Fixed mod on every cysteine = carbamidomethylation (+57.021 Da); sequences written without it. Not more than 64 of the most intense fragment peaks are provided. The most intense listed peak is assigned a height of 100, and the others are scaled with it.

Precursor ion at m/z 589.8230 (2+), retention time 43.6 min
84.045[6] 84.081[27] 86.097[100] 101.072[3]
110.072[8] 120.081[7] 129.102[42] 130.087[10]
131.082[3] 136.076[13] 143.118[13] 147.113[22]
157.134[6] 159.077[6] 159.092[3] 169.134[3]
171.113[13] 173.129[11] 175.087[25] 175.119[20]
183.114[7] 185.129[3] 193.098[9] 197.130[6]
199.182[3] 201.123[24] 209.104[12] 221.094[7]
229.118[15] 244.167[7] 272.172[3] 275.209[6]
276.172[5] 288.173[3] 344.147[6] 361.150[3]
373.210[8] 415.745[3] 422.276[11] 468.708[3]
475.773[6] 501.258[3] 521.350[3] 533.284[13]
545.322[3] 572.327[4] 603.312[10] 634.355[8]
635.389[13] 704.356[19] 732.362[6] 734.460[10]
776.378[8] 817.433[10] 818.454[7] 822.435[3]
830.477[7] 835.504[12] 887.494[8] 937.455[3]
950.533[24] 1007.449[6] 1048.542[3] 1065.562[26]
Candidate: IDDTVNVFKK (confidence 99%)
Modifications: none
Precursor error: -2.4 ppm
Measured neutral mass: 1177.631 Da
Stretches of unproven order: none
Peak assignments:
- imm L/I, 86.097
- y1-18, 129.102
- imm K-17, 84.081
- y9, 1065.562
- y8, 950.533
- a2, 201.123
- y1, 147.113
- b2, 229.118
- y5, 635.389
- y9^2+, 533.284
- y7, 835.504
- y3, 422.276
- y6, 734.460
- y1-17, 130.087
- imm F, 120.081
- b3, 344.147
- y2, 275.209
- y8^2+, 475.773
- internal FK, 276.172
- y4, 521.350
- y9-17, 1048.542

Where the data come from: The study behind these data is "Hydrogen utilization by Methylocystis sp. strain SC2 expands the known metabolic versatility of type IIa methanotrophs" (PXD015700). Source species: Methylocystis hydrogenophila. Enzymatic digestion was performed using trypsin. The data come from Q Exactive.